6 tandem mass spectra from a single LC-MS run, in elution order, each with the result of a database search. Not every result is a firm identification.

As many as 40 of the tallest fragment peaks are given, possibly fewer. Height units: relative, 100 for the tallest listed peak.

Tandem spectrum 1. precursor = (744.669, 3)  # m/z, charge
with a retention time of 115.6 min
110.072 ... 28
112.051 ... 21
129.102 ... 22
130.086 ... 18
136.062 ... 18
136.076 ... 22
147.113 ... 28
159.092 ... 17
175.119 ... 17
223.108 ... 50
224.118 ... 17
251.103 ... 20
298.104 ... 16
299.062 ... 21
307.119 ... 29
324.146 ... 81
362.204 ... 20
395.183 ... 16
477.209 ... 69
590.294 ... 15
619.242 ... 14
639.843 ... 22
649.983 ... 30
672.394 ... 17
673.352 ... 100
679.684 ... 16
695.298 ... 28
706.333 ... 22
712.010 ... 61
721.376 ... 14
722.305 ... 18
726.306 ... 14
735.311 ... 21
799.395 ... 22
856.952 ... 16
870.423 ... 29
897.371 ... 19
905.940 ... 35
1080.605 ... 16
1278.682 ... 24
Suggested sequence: WHASLYPASGRS[+79.9663]S[+79.9663]PVESLK
Estimated confidence: doubtful, 15%
Close rivals: WHASLYPAS[+79.9663]GRSS[+79.9663]PVESLK [doubtful, 10%]; WHASLY[+79.9663]PASGRSS[+79.9663]PVESLK [doubtful, 10%]; WHAS[+79.9663]LYPASGRSS[+79.9663]PVESLK [doubtful, 5%]
The site of the modification is ambiguous.
Matched peaks (first sequence):
110.072 ... 28 Imm-H
112.051 ... 21 ?
129.102 ... 22 y1-H2O+
130.086 ... 18 y1-NH3+
136.062 ... 18 ?
136.076 ... 22 Imm-Y
147.113 ... 28 y1+
159.092 ... 17 Imm-W
175.119 ... 17 ?
223.108 ... 50 ?
224.118 ... 17 ?
251.103 ... 20 ?
298.104 ... 16 ?
299.062 ... 21 ?
307.119 ... 29 ?
324.146 ... 81 b2+
362.204 ... 20 ?
395.183 ... 16 b3+
477.209 ... 69 ?
590.294 ... 15 ?
619.242 ... 14 ?
639.843 ... 22 ?
649.983 ... 30 ?
672.394 ... 17 y6+
673.352 ... 100 ?
679.684 ... 16 ?
695.298 ... 28 ?
706.333 ... 22 ?
712.010 ... 61 precursor-H3PO4+++
721.376 ... 14 ?
722.305 ... 18 ?
726.306 ... 14 ?
735.311 ... 21 ?
799.395 ... 22 ?
856.952 ... 16 ?
870.423 ... 29 y16-H3PO4++
897.371 ... 19 ?
905.940 ... 35 y17-H3PO4++
1080.605 ... 16 ?
1278.682 ... 24 ?

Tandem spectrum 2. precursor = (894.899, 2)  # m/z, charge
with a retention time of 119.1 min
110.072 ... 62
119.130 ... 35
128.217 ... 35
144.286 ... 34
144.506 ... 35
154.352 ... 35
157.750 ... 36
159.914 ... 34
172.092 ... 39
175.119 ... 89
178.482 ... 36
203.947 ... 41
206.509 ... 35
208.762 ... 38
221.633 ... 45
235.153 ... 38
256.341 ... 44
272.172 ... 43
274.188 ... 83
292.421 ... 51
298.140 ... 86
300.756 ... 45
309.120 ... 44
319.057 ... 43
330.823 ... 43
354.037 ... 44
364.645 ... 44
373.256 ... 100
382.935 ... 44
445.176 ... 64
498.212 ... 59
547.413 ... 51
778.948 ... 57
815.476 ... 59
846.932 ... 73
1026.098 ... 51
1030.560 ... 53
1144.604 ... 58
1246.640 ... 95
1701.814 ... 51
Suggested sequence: S[+79.9663]LDM[+15.9949]TDNTNSQLVVR
Estimated confidence: confident, 99%
Modifications: phosphorylation on S1 and oxidation on M4; Backbone bonds with an ion: 6 of 14; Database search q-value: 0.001
Matched peaks:
110.072 ... 62 ?
119.130 ... 35 ?
128.217 ... 35 ?
144.286 ... 34 ?
144.506 ... 35 ?
154.352 ... 35 ?
157.750 ... 36 ?
159.914 ... 34 ?
172.092 ... 39 ?
175.119 ... 89 y1+
178.482 ... 36 ?
203.947 ... 41 ?
206.509 ... 35 ?
208.762 ... 38 ?
221.633 ... 45 ?
235.153 ... 38 ?
256.341 ... 44 ?
272.172 ... 43 ?
274.188 ... 83 y2+
292.421 ... 51 ?
298.140 ... 86 b3-H3PO4+
300.756 ... 45 ?
309.120 ... 44 ?
319.057 ... 43 ?
330.823 ... 43 ?
354.037 ... 44 ?
364.645 ... 44 ?
373.256 ... 100 y3+
382.935 ... 44 ?
445.176 ... 64 b4-H3PO4+
498.212 ... 59 ?
547.413 ... 51 ?
778.948 ... 57 ?
815.476 ... 59 y7+
846.932 ... 73 ?
1026.098 ... 51 ?
1030.560 ... 53 y9+
1144.604 ... 58 ?
1246.640 ... 95 y11+
1701.814 ... 51 ?

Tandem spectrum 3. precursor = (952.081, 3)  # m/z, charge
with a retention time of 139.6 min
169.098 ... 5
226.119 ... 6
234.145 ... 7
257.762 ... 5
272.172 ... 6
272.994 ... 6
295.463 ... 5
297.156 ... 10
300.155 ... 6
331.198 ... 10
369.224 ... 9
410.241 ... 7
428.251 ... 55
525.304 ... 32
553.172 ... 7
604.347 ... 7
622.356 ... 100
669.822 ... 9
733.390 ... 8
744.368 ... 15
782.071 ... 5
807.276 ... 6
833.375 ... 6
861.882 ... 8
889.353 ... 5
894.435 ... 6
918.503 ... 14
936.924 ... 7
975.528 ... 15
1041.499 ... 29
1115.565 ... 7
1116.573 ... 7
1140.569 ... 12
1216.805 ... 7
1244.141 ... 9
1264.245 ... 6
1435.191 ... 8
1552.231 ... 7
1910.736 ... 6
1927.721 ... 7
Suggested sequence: FPVREDLS[+79.9663]DVTDEDT[+79.9663]GPAQPPPPSK
Estimated confidence: tentative, 45%
Close rivals: FPVREDLS[+79.9663]DVT[+79.9663]DEDTGPAQPPPPSK [tentative, 45%]
The site of the modification is ambiguous.
Matched peaks (first sequence):
169.098 ... 5 int. PA
226.119 ... 6 int. QP
234.145 ... 7 y2+
257.762 ... 5 ?
272.172 ... 6 ?
272.994 ... 6 ?
295.463 ... 5 ?
297.156 ... 10 int. PAQ
300.155 ... 6 ?
331.198 ... 10 y3+
369.224 ... 9 ?
410.241 ... 7 y4-H2O+
428.251 ... 55 y4+
525.304 ... 32 y5+
553.172 ... 7 ?
604.347 ... 7 y6-H2O+
622.356 ... 100 y6+
669.822 ... 9 ?
733.390 ... 8 y7-NH3+
744.368 ... 15 b6+
782.071 ... 5 ?
807.276 ... 6 ?
833.375 ... 6 ?
861.882 ... 8 ?
889.353 ... 5 ?
894.435 ... 6 ?
918.503 ... 14 y9+
936.924 ... 7 ?
975.528 ... 15 y10+
1041.499 ... 29 b9-H3PO4+
1115.565 ... 7 ?
1116.573 ... 7 ?
1140.569 ... 12 b10-H3PO4+
1216.805 ... 7 ?
1244.141 ... 9 ?
1264.245 ... 6 ?
1435.191 ... 8 ?
1552.231 ... 7 ?
1910.736 ... 6 ?
1927.721 ... 7 ?

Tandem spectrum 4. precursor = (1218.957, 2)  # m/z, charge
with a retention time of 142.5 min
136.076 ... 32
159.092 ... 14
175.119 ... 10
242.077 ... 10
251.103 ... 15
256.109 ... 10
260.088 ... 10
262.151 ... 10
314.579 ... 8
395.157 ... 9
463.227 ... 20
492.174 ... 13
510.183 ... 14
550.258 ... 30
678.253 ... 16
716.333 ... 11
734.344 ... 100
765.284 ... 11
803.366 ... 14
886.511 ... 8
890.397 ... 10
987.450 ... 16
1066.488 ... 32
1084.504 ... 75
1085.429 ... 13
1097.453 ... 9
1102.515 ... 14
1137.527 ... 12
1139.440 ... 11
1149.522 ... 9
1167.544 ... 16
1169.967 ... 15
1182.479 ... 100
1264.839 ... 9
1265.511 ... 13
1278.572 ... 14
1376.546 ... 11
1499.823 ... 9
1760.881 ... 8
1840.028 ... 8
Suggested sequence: GSDYSWSYQT[+79.9663]PPSS[+79.9663]PSSSNSR
Estimated confidence: leaning, 70%
Close rivals: GSDYSWS[+79.9663]YQTPPSS[+79.9663]PSSSNSR [doubtful, 15%]; GSDYSWSY[+79.9663]QTPPSS[+79.9663]PSSSNSR [doubtful, 10%]
The site of the modification is ambiguous.
Matched peaks (first sequence):
136.076 ... 32 Imm-Y
159.092 ... 14 Imm-W
175.119 ... 10 y1+
242.077 ... 10 b3-H2O+
251.103 ... 15 int. YS
256.109 ... 10 ?
260.088 ... 10 b3+
262.151 ... 10 y2+
314.579 ... 8 ?
395.157 ... 9 ?
463.227 ... 20 y4+
492.174 ... 13 b5-H2O+
510.183 ... 14 b5+
550.258 ... 30 y5+
678.253 ... 16 b6-H2O+
716.333 ... 11 y7-H2O+
734.344 ... 100 y7+
765.284 ... 11 b7-H2O+
803.366 ... 14 y8-H3PO4+
886.511 ... 8 ?
890.397 ... 10 y9-H3PO4+
987.450 ... 16 y10-H3PO4+
1066.488 ... 32 ?
1084.504 ... 75 y11-H3PO4+
1085.429 ... 13 y10+
1097.453 ... 9 ?
1102.515 ... 14 ?
1137.527 ... 12 ?
1139.440 ... 11 ?
1149.522 ... 9 ?
1167.544 ... 16 ?
1169.967 ... 15 precursor-H3PO4++
1182.479 ... 100 y11+
1264.839 ... 9 ?
1265.511 ... 13 y12-H3PO4+
1278.572 ... 14 ?
1376.546 ... 11 ?
1499.823 ... 9 ?
1760.881 ... 8 ?
1840.028 ... 8 ?

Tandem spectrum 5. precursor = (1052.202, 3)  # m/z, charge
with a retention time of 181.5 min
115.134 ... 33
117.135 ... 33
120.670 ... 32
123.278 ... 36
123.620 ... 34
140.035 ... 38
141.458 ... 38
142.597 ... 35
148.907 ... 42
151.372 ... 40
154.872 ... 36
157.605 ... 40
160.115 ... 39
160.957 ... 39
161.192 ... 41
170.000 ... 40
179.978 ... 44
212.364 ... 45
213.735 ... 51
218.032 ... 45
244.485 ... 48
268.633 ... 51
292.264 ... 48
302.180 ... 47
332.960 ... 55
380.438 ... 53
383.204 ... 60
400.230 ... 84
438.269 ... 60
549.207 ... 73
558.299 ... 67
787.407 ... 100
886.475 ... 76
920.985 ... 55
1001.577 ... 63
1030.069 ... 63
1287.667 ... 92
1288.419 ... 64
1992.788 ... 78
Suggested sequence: S[+79.9663]PGVQPQLVLGGSAQPASLGTATAVQTGTPQR
Estimated confidence: tentative, 60%
Matched peaks:
115.134 ... 33 ?
117.135 ... 33 ?
120.670 ... 32 ?
123.278 ... 36 ?
123.620 ... 34 ?
140.035 ... 38 ?
141.458 ... 38 ?
142.597 ... 35 ?
148.907 ... 42 ?
151.372 ... 40 ?
154.872 ... 36 ?
157.605 ... 40 ?
160.115 ... 39 ?
160.957 ... 39 ?
161.192 ... 41 ?
170.000 ... 40 ?
179.978 ... 44 ?
212.364 ... 45 ?
213.735 ... 51 ?
218.032 ... 45 ?
244.485 ... 48 ?
268.633 ... 51 ?
292.264 ... 48 ?
302.180 ... 47 ?
332.960 ... 55 ?
380.438 ... 53 ?
383.204 ... 60 y3-NH3+
400.230 ... 84 y3+
438.269 ... 60 int. PQLV
549.207 ... 73 b5+
558.299 ... 67 y5+
787.407 ... 100 y7+
886.475 ... 76 y8+
920.985 ... 55 ?
1001.577 ... 63 b10-H3PO4+
1030.069 ... 63 ?
1287.667 ... 92 y13+
1288.419 ... 64 ?
1992.788 ... 78 ?

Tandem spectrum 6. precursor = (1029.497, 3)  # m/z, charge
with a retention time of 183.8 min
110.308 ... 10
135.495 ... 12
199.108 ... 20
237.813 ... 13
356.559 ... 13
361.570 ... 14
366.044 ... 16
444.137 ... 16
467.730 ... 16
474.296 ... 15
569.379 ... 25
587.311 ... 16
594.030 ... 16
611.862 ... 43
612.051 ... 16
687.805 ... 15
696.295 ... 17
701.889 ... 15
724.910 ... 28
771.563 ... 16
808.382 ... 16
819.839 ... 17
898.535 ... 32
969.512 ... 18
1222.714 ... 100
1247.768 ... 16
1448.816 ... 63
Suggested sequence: S[+79.9663]SGGGAATTPRHS[+79.9663]PTLPEPGGLSLELPLAR
Estimated confidence: doubtful, 15%
Close rivals: SS[+79.9663]GGGAATTPRHS[+79.9663]PTLPEPGGLSLELPLAR [doubtful, 10%]; SSGGGAATT[+79.9663]PRHS[+79.9663]PTLPEPGGLSLELPLAR [doubtful, 10%]
The site of the modification is ambiguous.
Matched peaks (first sequence):
110.308 ... 10 ?
135.495 ... 12 ?
199.108 ... 20 int. TP
237.813 ... 13 ?
356.559 ... 13 ?
361.570 ... 14 ?
366.044 ... 16 ?
444.137 ... 16 ?
467.730 ... 16 ?
474.296 ... 15 ?
569.379 ... 25 y5+
587.311 ... 16 ?
594.030 ... 16 ?
611.862 ... 43 y12++
612.051 ... 16 ?
687.805 ... 15 ?
696.295 ... 17 ?
701.889 ... 15 ?
724.910 ... 28 y14++
771.563 ... 16 ?
808.382 ... 16 ?
819.839 ... 17 b16++
898.535 ... 32 y8+
969.512 ... 18 ?
1222.714 ... 100 y12+
1247.768 ... 16 ?
1448.816 ... 63 y14+

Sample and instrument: Sampled organism(s): Mus musculus. Primary cerebellar neural progenitor cells, trypsin digestion, phosphopeptide analysis; nano-LC (EASY-nLC 1200, PepMap C18, 260 min gradient) on Orbitrap Fusion Lumos, data-dependent HCD MS/MS, label-free; PEAKS Studio 8.5. Experimental condition: material: cerebellar neural progenitor cells (primary culture); extract: phosphopeptides. Protein digestion was performed with trypsin.